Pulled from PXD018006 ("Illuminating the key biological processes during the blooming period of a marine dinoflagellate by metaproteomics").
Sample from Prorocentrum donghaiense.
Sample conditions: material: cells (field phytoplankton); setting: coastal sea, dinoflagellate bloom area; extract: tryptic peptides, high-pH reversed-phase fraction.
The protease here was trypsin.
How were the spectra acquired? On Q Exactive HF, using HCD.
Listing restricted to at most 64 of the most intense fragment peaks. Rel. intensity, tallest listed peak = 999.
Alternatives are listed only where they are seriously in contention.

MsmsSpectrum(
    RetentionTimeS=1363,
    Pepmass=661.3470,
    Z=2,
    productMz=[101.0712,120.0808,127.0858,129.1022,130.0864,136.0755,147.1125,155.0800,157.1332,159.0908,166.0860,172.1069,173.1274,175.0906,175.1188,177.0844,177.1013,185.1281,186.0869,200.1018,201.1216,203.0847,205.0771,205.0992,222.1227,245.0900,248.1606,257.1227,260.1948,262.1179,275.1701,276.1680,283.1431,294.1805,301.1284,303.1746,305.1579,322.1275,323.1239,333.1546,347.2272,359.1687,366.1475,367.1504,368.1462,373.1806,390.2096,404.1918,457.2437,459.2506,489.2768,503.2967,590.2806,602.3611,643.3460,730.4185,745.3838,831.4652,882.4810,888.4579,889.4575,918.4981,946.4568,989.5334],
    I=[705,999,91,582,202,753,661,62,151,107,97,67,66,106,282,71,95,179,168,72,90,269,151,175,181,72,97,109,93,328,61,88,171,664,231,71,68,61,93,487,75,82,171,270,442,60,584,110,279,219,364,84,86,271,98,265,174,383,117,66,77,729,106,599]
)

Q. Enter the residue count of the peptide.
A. A total of 12 residues.

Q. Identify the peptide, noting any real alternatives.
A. FGQASTQIVSQR
Reliability: 0.99

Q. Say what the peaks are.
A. 120.0808 Imm-F, 918.4981 y8, 101.0712 Imm-Q, 989.5334 y9, 390.2096 y3, 333.1546 b3, 831.4652 y7, 489.2768 y4, 175.1188 y1, 602.3611 y5, 730.4185 y6, 205.0992 b2, 404.1918 b4, 257.1227 internal GQA, 177.1013 a2, 303.1746 y2, 305.1579 a3, 373.1806 y3-NH3

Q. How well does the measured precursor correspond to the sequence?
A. m/z calculated: 661.3466. Resulting error: +0.6 ppm.

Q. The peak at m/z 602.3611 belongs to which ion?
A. Peak at m/z 602.3611, assigned y5: the last 5 residues (IVSQR), charge 1+.

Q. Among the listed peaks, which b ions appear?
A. b2, b3 and b4.

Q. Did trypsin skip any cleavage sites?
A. None.